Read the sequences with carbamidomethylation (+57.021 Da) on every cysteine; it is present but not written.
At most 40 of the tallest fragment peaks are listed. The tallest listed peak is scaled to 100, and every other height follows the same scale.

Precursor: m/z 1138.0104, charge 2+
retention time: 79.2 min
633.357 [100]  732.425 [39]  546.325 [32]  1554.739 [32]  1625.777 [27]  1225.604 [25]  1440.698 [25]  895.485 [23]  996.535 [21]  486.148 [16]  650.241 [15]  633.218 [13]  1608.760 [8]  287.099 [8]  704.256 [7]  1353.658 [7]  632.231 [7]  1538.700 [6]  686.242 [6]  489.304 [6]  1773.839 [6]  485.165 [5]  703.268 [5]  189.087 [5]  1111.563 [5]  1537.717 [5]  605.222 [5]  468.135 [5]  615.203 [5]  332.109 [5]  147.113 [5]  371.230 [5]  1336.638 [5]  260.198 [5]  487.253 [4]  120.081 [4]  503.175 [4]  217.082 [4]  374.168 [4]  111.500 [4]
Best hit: SEDGNFANSQNDTYVSGTQIK - confident, 99%
Molecular formula: C94H143N27O39 | Calculated mass: 2274.0036 Da | Precursor mass error: +1.1 ppm | Backbone bonds with an ion: 17 of 20 | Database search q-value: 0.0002 | Stretches of unproven order: S1-E2, G4-N5, T18-Q19
What each peak is:
147.113  y1+
260.198  y2+
489.304  y4+
546.325  y5+
633.357  y6+
732.425  y7+
895.485  y8+
996.535  y9+
1111.563  y10+
1225.604  y11+
1353.658  y12+
1440.698  y13+
1554.739  y14+
1625.777  y15+
217.082  b2+
332.109  b3+
503.175  b5+
650.241  b6+
371.230  y3-NH3+
1336.638  y12-NH3+
1537.717  y14-NH3+
1608.760  y15-NH3+
485.165  b5-H2O+
486.148  b5-NH3+
632.231  b6-H2O+
633.218  b6-NH3+
703.268  b7-H2O+
704.256  b7-NH3+
189.087  a2+
287.099  internal DGN
374.168  internal SGTQ
120.081  F immonium

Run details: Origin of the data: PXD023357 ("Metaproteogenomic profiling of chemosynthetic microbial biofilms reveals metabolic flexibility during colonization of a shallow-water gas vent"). The sample: organism: microbial mat metagenome (Epsilon- and Gammaproteobacteria); material: filamentous microbial biofilm; setting: shallow-water marine gas vent, about 3 m depth; extract: total protein, Laemmli buffer and urea, in-gel trypsin digest; method: label-free nanoLC-MS/MS, C18, Q Exactive HF, data-dependent acquisition. Digested with trypsin.